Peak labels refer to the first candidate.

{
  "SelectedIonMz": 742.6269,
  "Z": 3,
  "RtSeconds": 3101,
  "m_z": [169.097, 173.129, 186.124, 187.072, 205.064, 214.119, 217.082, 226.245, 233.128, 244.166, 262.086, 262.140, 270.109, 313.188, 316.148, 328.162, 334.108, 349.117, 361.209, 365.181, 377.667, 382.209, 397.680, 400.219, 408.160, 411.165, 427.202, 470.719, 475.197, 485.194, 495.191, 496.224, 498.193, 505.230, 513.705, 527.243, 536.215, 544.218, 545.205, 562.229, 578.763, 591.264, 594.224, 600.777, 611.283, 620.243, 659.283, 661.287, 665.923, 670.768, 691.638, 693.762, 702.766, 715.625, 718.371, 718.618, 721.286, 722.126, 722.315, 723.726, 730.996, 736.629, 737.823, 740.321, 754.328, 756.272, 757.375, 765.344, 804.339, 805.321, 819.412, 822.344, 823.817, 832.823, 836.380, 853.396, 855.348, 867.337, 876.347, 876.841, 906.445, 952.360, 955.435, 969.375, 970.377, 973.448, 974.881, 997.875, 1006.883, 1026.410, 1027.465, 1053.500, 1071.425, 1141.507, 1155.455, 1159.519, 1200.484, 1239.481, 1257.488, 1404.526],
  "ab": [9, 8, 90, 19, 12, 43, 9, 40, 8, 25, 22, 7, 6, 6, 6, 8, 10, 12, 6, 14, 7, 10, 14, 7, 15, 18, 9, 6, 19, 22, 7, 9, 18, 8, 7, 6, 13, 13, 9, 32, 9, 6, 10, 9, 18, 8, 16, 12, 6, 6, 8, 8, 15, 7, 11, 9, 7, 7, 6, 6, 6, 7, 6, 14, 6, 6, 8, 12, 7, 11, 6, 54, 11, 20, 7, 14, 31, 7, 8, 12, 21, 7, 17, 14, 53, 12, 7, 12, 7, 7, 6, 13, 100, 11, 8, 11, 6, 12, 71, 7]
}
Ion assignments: 186.12: a2, 187.07: internal GE, 205.06: internal M(ox)G, 214.12: b2, 217.08: internal TD, 244.17: y2, 262.09: internal NM(ox), 313.19: y3-H3PO4, 328.16: b3, 334.11: internal M(ox)GE, 349.12: internal NM(ox)S, 400.22: y4-H3PO4, 408.16: internal PYM(ox), 411.17: y3, 475.20: b4, 495.19: internal M(ox)SPY, 498.19: y4, 536.22: y9++, 544.22: b5-H2O, 545.21: b5-NH3, 562.23: b5, 594.22: internal PYM(ox)GE, 611.28: y5, 620.24: y11-H2O++, 659.28: b6, 670.77: y12-CH4SO++, 693.76: y12-H2O++, 702.77: y12++, 722.32: y6-H2O, 736.63: precursor-H2O+++, 740.32: y6, 757.38: y7-H3PO4, 804.34: b7-H2O, 805.32: b7-NH3, 822.34: b7, 823.82: y14-H2O++, 832.82: y14++, 855.35: y7, 867.34: y15-H2O++, 876.35: y15++, 876.84: y15++ isotope, 952.36: b8-NH3, 969.38: b8, 970.38: y8, 973.45: y9-H3PO4, 974.88: y17-CH4SO++, 997.88: y17-H2O++, 1006.88: y17++, 1026.41: b9, 1071.43: y9, 1155.46: b10, 1159.52: y11-H3PO4, 1257.49: y11, 1404.53: y12
Sequences that fit:
1. NVNM(ox)SPYM(ox)GETDDELSS(ph)PK [secure, 99%]
Mods: oxidation on M4, oxidation on M8 and phosphorylation on S17; Formula: C87H137N22O40PS2; Monoisotopic mass: 2224.8541 Da; Precursor error: +2.1 ppm; Observed mass: 2224.859 Da

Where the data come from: This sample is of Arabidopsis thaliana origin. Experimental condition: strain: Col-0; genotype: wild type; material: shoot; treatment: abscisic acid (ABA); dose: 50 µM; time: 90 min; extract: phosphopeptide enrichment (HAMMOC). Digestion was done with trypsin. Tandem mass spectra were obtained on Q Exactive by means of HCD fragmentation.